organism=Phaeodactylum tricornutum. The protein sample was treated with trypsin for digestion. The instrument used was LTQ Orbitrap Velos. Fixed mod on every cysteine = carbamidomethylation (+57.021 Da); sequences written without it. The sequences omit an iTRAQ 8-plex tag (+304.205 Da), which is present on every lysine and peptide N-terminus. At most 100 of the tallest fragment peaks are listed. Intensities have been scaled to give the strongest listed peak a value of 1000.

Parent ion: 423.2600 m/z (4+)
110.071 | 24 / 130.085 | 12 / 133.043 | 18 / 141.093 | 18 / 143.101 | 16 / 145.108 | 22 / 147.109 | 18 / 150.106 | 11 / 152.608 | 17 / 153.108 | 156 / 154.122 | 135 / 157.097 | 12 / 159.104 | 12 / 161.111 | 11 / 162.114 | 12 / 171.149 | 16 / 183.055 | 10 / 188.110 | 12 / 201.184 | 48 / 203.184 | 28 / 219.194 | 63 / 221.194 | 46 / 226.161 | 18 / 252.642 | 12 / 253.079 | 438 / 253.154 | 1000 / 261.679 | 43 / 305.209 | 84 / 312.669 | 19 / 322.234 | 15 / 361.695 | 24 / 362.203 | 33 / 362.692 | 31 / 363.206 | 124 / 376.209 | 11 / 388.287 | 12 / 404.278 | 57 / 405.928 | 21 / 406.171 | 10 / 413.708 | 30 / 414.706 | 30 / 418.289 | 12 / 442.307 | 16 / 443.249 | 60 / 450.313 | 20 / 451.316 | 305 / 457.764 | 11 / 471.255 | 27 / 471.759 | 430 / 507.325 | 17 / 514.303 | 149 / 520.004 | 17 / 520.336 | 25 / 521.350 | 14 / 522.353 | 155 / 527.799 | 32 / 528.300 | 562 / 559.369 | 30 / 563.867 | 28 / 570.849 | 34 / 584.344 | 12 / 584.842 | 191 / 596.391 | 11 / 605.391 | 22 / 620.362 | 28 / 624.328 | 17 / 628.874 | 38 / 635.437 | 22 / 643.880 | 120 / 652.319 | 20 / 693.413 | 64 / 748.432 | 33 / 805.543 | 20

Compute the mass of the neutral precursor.
1689.011 Da, the result of (m/z minus 1.00728) times 4.

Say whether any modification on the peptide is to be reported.
The answer is no.

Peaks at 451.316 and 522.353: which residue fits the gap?
The gap amounts to 71.037; the matching residue is alanine (A) at residue mass 71.037.

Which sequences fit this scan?
VCLAHGIIAK
Conf.: confident

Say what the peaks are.
H immonium	110.071
C(cam) immonium	133.043
y1++	226.161
y2++	261.679
whole tag	305.209
b1	404.278
b5++	443.249
y1	451.316
b6++	471.759
y7++	507.325
y2	522.353
b7++	528.300
y8++	563.867
b8++	584.842
b9++	620.362
y3	635.437
y9++	643.880
b4	748.432
y5	805.543

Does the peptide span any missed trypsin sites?
Missed sites: 0.

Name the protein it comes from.
isoleucine--tRNA ligase (PTTT1_LOCUS22731, A0A8J9X4S7), residues 310 to 319.

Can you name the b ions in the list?
b1, b4, b5, b6, b7, b8 and b9.

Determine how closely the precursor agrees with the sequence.
The m/z calculates to 423.2628, so the error is -6.6 ppm.